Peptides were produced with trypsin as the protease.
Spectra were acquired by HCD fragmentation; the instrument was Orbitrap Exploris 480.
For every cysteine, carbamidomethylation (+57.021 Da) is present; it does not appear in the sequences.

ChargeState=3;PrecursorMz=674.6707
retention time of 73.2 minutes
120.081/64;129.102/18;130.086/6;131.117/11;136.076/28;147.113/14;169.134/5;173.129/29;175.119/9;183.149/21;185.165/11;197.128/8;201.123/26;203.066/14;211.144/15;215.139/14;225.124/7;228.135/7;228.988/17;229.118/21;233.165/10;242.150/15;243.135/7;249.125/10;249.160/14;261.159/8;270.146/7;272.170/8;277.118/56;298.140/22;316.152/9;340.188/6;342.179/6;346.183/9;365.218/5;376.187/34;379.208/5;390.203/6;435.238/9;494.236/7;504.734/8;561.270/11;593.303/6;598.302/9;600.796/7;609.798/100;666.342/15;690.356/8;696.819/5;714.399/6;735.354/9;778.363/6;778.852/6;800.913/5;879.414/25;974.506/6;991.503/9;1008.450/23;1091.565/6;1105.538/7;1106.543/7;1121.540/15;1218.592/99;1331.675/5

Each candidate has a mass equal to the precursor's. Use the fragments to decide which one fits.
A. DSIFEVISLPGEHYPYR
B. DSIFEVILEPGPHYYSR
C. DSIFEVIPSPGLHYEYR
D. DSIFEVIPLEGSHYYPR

D
A count of matched b and y ions gives 10 for A, 8 for B, 9 for C and 16 for D.

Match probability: 0.99
Peak labels: immonium F (120.081), immonium Y (136.076), int. SI-CO (173.129), y1 (175.119), int. IP-CO (183.149), int. SI (201.123), b2 (203.066), int. IP (211.144), int. LE-CO (215.139), int. LE-H2O (225.124), int. EV (229.118), int. IF-CO (233.165), int. LE (243.135), int. FE-CO (249.125), int. IF (261.159), y2 (272.170), int. FE (277.118), b3-H2O (298.140), b3 (316.152), int. PLE (340.188), int. FEV (376.187), int. IFE (390.203), y3 (435.238), y8(2+) (504.734), y9(2+) (561.270), y4 (598.302), y10-H2O(2+) (600.796), y10(2+) (609.798), y11(2+) (666.342), y5 (735.354), y7 (879.414), y8 (1008.450), y9 (1121.540), y10 (1218.592), y11 (1331.675)